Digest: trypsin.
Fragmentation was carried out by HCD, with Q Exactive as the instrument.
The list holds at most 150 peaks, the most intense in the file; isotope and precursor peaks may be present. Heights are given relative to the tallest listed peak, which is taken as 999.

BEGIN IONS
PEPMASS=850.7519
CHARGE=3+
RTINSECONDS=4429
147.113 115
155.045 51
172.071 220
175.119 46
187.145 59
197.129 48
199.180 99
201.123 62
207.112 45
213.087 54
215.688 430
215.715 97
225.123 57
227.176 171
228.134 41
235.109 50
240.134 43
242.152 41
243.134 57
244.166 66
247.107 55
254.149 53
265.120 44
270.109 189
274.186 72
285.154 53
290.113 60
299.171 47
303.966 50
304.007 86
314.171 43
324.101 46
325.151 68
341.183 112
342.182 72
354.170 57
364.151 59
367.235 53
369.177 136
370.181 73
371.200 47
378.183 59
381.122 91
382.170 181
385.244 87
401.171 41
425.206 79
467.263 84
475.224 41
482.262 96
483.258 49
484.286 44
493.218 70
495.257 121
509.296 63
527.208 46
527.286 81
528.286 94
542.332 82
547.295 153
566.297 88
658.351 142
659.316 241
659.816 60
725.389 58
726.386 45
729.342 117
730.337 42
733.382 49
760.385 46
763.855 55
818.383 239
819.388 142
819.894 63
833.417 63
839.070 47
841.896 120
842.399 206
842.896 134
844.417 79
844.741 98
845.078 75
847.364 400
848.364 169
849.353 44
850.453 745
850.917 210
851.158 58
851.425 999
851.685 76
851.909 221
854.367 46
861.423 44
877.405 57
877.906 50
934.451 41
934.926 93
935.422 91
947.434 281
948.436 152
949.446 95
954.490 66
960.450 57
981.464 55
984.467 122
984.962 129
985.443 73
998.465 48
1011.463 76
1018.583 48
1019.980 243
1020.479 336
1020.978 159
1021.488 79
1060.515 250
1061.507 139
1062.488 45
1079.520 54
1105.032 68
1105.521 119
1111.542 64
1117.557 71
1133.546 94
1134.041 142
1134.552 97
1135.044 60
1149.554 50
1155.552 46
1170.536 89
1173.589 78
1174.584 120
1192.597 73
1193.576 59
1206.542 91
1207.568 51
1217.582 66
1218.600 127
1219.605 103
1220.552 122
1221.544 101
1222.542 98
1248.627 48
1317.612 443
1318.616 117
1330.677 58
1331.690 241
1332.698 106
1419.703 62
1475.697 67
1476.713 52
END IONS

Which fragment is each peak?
[(147.113, "y1"), (378.183, "y3"), (247.107, "y4++"), (847.364, "y7"), (960.450, "y8"), (877.405, "y15++"), (934.926, "y16++"), (984.467, "y17++"), (1019.980, "y18++"), (1105.032, "y20++"), (1133.546, "y21++"), (172.071, "b2"), (285.154, "b3"), (342.182, "b4"), (201.123, "y2-NH3"), (1011.463, "y18-NH3++"), (155.045, "b2-NH3"), (325.151, "b4-NH3"), (382.170, "b5-NH3"), (495.257, "b6-NH3"), (566.297, "b7-NH3"), (1193.576, "b23-H2O++"), (844.741, "p-H2O+++"), (228.134, "internal LGG"), (242.152, "internal GIA"), (299.171, "internal GGIA"), (845.078, "p-H2O+++ iso1"), (848.364, "y7 iso1"), (877.906, "y15++ iso1"), (935.422, "y16++ iso1"), (984.962, "y17++ iso1"), (1020.479, "y18++ iso1"), (1020.978, "y18++ iso2"), (1021.488, "y18++ iso3"), (1134.041, "y21++ iso1"), (1134.552, "y21++ iso2"), (1135.044, "y21++ iso3")]

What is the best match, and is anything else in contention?
GNLGGIAVDDISINNHIPQEDC[+57.0215]AK, probability 0.90

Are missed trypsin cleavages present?
No site was missed.